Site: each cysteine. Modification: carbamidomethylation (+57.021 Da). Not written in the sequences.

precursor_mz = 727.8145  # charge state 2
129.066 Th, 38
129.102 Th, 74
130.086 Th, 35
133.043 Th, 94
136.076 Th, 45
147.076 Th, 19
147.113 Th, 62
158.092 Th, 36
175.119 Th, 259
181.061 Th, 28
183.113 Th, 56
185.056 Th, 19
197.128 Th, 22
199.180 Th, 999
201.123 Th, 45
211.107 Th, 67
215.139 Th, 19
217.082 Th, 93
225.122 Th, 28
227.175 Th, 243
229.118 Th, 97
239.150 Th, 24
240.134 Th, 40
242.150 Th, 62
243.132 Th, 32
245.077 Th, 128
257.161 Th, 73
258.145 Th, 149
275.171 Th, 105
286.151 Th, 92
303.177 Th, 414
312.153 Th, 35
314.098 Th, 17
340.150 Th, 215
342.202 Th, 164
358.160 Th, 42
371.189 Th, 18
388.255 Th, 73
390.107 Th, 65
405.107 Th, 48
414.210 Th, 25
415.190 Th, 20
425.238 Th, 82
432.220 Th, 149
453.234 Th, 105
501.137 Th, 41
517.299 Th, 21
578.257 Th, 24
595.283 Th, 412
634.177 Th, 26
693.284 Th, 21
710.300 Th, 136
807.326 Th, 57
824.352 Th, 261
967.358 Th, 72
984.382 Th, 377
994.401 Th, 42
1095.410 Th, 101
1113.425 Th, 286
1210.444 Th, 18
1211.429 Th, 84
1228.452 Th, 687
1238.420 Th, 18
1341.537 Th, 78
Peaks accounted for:
- y1, 175.12
- y2, 303.18
- y3, 432.22
- y4, 595.28
- y6, 824.35
- y7, 984.38
- y8, 1113.43
- y9, 1228.45
- y10, 1341.54
- b2, 227.18
- b3, 342.20
- y1-NH3, 158.09
- y2-NH3, 286.15
- y3-H2O, 414.21
- y3-NH3, 415.19
- y4-NH3, 578.26
- y5-NH3, 693.28
- y6-NH3, 807.33
- y7-NH3, 967.36
- y8-H2O, 1095.41
- y9-H2O, 1210.44
- y9-NH3, 1211.43
- b4-H2O, 453.23
- a2, 199.18
- LD-CO internal, 201.12
- DE-CO internal, 217.08
- LD internal, 229.12
- DE internal, 245.08
- LDE-H2O internal, 340.15
- LDE internal, 358.16
- CND internal, 390.11
- DEC internal, 405.11
- imm. C(cam), 133.04
- imm. Y, 136.08
Possible identities:
  LLDECNDYEQR - 99%
Calculated monoisotopic mass: 1453.6144 Da | Share of listed intensity explained: 80% | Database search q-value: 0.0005 | Precursor neutral mass: 1453.614 Da

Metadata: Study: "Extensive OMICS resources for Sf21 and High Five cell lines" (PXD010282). The study's record names Spodoptera frugiperda and Trichoplusia ni. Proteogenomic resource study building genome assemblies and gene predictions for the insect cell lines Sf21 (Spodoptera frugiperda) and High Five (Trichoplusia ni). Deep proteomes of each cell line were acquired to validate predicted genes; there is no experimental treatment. Experimental condition: strain: Sf21; material: cells; extract: tryptic peptides, high pH reversed-phase prefractionated; method: MaxQuant Andromeda peak list, HCD FTMS. The digestion used trypsin. Multiply charged fragments may be listed at their singly charged m/z, since the data were charge-deconvoluted.